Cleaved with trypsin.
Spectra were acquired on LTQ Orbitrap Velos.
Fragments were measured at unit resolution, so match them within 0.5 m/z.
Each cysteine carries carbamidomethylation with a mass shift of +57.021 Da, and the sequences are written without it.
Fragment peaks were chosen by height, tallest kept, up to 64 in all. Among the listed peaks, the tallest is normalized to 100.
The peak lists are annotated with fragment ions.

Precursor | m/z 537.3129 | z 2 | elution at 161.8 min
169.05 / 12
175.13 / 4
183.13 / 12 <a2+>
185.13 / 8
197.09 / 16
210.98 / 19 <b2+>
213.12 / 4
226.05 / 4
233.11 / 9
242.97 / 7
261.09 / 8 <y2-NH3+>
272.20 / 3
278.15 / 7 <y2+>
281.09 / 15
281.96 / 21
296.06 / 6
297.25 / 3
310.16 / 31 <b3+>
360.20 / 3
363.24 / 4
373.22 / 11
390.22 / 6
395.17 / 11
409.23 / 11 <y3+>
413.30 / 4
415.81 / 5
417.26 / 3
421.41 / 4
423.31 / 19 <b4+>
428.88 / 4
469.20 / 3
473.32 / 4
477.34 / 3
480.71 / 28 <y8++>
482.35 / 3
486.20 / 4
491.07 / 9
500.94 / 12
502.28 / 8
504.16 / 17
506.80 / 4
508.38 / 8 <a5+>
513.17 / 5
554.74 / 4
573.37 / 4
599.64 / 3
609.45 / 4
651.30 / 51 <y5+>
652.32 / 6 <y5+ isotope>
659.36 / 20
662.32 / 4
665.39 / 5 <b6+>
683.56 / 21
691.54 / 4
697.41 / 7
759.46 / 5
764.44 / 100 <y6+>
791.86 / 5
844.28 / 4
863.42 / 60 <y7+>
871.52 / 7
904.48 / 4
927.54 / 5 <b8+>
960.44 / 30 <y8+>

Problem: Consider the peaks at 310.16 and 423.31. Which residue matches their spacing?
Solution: Here the gap is 113.15, a match for leucine or isoleucine (L/I) with its residue mass of 113.08.

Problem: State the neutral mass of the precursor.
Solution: The value is 1072.611 Da, the product of (m/z − 1.00728) and 2.

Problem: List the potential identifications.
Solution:
1. LPVLLEMMK: almost certain, 99%

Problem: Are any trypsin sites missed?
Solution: None were missed.

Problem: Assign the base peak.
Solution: The signal at m/z 764.44 is annotated y6+: the last 6 residues (LLEMMK), charge 1+.

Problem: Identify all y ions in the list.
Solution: y2, y3, y5, y6, y7 and y8.

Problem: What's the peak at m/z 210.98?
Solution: For m/z 210.98, the assignment is b2+: the first 2 residues (LP), charge 1+.